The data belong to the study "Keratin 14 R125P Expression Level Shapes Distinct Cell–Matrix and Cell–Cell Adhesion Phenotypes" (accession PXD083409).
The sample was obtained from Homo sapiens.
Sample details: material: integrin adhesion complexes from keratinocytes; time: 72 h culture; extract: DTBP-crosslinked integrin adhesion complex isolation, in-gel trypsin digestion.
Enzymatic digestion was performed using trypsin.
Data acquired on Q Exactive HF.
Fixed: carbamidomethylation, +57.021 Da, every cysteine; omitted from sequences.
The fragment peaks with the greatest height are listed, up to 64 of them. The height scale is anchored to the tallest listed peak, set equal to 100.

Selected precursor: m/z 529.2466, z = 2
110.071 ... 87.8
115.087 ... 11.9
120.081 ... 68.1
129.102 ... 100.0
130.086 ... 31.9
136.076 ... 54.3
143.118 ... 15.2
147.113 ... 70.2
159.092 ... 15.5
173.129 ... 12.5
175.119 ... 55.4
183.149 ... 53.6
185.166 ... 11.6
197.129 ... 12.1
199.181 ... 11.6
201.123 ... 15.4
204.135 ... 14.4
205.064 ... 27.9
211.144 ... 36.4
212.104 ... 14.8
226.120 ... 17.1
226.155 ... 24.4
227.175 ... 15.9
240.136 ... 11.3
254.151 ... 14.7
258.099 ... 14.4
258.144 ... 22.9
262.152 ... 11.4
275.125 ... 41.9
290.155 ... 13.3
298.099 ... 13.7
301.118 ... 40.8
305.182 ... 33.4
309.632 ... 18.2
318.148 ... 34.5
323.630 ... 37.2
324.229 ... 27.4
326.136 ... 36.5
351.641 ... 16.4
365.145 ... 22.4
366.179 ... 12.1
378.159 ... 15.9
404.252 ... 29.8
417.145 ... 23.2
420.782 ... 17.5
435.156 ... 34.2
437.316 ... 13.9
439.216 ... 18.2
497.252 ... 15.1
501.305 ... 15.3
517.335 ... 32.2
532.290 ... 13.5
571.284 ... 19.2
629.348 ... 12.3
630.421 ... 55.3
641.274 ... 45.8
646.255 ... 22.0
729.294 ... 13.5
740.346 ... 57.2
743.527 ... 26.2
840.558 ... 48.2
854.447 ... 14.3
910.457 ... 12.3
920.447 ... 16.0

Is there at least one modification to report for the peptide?
The answer is yes: oxidation on M1.

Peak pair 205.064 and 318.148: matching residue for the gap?
The spacing comes out at 113.084. That corresponds to leucine or isoleucine (L/I), residue mass 113.084.

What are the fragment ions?
y1 at 147.113, y3 at 439.216, y5 at 641.274, y6 at 740.346, y8 at 910.457, b2 at 205.064, b3 at 318.148, y1-18 at 129.102, y1-17 at 130.086, y2-18 at 258.144, b3-64 at 254.151, a3 at 290.155, Y immonium at 136.076

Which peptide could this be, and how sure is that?
* M[Oxidation]GIVSDYEK (very high)

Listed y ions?
y1, y3, y5, y6 and y8.

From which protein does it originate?
Ubiquitin-like modifier-activating enzyme 5 (UBA5, Q9GZZ9), residues 62 to 70.

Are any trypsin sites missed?
No missed cleavages.